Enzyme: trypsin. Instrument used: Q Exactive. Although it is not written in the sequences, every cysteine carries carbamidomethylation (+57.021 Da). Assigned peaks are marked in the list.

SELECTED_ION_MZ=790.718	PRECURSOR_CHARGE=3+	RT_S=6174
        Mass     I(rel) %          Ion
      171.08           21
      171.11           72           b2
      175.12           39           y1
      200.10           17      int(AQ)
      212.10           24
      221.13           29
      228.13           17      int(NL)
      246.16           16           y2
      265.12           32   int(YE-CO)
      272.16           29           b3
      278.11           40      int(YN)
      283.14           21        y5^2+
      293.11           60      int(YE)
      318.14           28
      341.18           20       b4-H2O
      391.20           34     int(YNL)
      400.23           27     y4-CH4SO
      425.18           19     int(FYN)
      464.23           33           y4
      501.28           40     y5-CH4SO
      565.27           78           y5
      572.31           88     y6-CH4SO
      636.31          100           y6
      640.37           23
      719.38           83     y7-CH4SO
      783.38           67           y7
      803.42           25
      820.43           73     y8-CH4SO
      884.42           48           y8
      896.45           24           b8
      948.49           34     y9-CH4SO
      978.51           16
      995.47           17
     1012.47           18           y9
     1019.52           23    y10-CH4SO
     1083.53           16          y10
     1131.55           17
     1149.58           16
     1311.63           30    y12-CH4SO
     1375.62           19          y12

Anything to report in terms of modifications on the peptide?
Yes: oxidation on M19.

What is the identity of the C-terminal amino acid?
R = arginine.

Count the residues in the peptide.
21 residues in total.

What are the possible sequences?
AVTSFYNLVYEAQTFATAM(ox)AR (99%)

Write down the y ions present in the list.
y1, y2, y4, y5, y6, y7, y8, y9, y10 and y12.